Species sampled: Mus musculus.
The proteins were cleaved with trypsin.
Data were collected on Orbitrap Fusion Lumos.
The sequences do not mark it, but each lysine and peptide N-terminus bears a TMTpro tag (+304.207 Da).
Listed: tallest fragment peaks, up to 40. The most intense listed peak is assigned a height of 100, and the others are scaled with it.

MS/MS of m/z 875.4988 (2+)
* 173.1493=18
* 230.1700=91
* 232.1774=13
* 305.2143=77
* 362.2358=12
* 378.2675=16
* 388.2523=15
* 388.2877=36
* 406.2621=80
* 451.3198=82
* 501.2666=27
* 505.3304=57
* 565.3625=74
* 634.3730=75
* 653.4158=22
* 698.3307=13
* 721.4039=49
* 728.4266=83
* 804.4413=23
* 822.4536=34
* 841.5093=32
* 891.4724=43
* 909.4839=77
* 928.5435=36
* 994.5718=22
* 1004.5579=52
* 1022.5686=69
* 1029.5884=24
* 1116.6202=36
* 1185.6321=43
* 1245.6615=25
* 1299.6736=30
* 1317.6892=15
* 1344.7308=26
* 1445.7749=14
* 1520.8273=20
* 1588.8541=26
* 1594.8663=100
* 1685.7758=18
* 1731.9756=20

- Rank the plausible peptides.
  1. TVESTSLYNK: 0.99

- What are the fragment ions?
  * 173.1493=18 [none]
* 230.1700=91 [none]
* 232.1774=13 [none]
* 305.2143=77 [cleaved tag]
* 362.2358=12 [none]
* 378.2675=16 [a1]
* 388.2523=15 [none]
* 388.2877=36 [none]
* 406.2621=80 [b1]
* 451.3198=82 [y1]
* 501.2666=27 [none]
* 505.3304=57 [b2]
* 565.3625=74 [y2]
* 634.3730=75 [b3]
* 653.4158=22 [none]
* 698.3307=13 [none]
* 721.4039=49 [b4]
* 728.4266=83 [y3]
* 804.4413=23 [b5-H2O]
* 822.4536=34 [b5]
* 841.5093=32 [y4]
* 891.4724=43 [b6-H2O]
* 909.4839=77 [b6]
* 928.5435=36 [y5]
* 994.5718=22 [a7]
* 1004.5579=52 [b7-H2O]
* 1022.5686=69 [b7]
* 1029.5884=24 [y6]
* 1116.6202=36 [y7]
* 1185.6321=43 [b8]
* 1245.6615=25 [y8]
* 1299.6736=30 [b9]
* 1317.6892=15 [none]
* 1344.7308=26 [y9]
* 1445.7749=14 [none]
* 1520.8273=20 [none]
* 1588.8541=26 [none]
* 1594.8663=100 [none]
* 1685.7758=18 [none]
* 1731.9756=20 [none]

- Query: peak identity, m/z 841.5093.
  It is y4 at m/z 841.5093: the last 4 residues (LYNK), charge 1+.